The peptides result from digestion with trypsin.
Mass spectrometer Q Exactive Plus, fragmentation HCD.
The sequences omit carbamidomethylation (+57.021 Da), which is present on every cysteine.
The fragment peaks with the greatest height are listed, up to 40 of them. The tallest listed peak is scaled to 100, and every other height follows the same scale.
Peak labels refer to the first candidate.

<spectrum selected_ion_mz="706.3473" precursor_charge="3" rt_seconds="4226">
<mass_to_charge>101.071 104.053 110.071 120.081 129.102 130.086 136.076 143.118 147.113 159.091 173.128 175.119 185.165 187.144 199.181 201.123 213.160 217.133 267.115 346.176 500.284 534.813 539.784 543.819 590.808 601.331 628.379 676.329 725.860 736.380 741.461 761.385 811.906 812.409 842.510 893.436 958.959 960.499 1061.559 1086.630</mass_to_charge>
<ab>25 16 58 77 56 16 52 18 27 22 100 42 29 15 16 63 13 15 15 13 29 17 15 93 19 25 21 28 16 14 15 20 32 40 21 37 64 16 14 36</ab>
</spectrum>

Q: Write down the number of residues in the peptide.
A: It contains 18 residues.

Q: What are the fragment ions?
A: y1 = 175.119 | y6 = 736.380 | y8^2 = 539.784 | y11^2 = 676.329 | y12^2 = 725.860 | y13^2 = 761.385 | y14^2 = 811.906 | y15^2 = 893.436 | y16^2 = 958.959 | b2 = 201.123 | a2 = 173.128 | M immonium = 104.053 | F immonium = 120.081 | Y immonium = 136.076 | W immonium = 159.091 | y14^2+i = 812.409

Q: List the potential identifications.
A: TVMYTAVGSEWRPFGYPR
P(correct): 0.99

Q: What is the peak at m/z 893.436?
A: That peak, m/z 893.436, is y15^2: the last 15 residues (YTAVGSEWRPFGYPR), charge 2+.

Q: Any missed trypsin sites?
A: Missed sites: 0.